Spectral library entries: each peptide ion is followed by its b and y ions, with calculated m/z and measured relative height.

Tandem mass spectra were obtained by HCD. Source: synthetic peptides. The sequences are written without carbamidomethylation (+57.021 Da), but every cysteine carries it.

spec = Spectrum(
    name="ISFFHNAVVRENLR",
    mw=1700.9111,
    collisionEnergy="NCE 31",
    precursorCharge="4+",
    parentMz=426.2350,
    moz=[175.119,201.123,288.203,344.198,393.733,402.246,403.227,443.267,452.249,478.785,501.272,530.283,531.289,535.807,604.336,677.871,751.405],
    ab=[14,9,2,1,3,3,53,6,35,16,16,37,10,82,100,83,3],
    label=["y1","b2","y2","y5(2+)","y6(2+)","y3","y10(3+)","y7(2+)","y11(3+)","y8(2+)","y12(3+)","y13(3+)","y4","y9(2+)","y10(2+)","y11(2+)","y12(2+)"]
)

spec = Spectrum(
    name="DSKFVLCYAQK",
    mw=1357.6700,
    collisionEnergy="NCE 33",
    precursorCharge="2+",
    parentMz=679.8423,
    moz=[147.113,203.066,275.171,331.161,346.208,425.710,478.230,507.242,509.272,577.298,578.813,622.329,669.302,690.382,782.387,850.413,881.455,1013.476,1028.523,1084.513,1156.618,1212.572],
    ab=[29,7,27,26,40,3,62,1,35,25,34,24,62,11,100,8,93,5,98,4,3,2],
    label=["y1","b2","y2","b3","y3","b7(2+)","b4","b8(2+)","y4","b5","y9(2+)","y10(2+)","y5","b6","y6","b7","y7","b8","y8","b9","y9","b10"]
)

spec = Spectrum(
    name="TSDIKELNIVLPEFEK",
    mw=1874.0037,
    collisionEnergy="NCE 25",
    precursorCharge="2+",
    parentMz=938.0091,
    moz=[304.114,417.198,423.224,649.319,674.336,729.914,762.403,786.456,787.420,843.969,861.472,901.463,974.556,1014.547,1088.599,1113.615,1201.683,1226.699,1330.725],
    ab=[27,15,12,100,15,27,31,35,15,8,31,8,15,15,27,23,19,50,31],
    label=["b3","b4","y3","y5","b6","y12(2+)","y6","y13(2+)","b7","y14(2+)","y7","b8","y8","b9","y9","b10","y10","b11","y11"]
)

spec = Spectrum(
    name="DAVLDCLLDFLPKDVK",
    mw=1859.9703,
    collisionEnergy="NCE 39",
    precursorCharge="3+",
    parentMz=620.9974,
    moz=[147.113,187.071,246.181,286.140,293.682,361.208,399.224,489.303,537.813,586.356,674.371,699.440,788.426,846.508,961.535,1074.619,1187.703],
    ab=[22,88,36,33,1,19,2,5,1,100,1,14,1,14,23,16,4],
    label=["y1","b2","y2","b3","y5(2+)","y3","b4","y4","y9(2+)","y5","y11(2+)","y6","y13(2+)","y7","y8","y9","y10"]
)

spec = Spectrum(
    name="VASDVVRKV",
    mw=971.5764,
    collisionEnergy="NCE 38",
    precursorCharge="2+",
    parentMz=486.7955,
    moz=[118.086,171.113,246.181,258.145,300.713,358.227,373.172,401.743,402.282,428.256,437.261,472.240,501.351,600.419,715.446,802.478,855.505,873.515],
    ab=[1,36,6,2,5,4,6,12,12,4,8,2,34,53,33,100,7,58],
    label=["y1","b2","y2","b3","y5(2+)","y6(2+)","b4","y7(2+)","y3","b8(2+)","y8(2+)","b5","y4","y5","y6","y7","b8","y8"]
)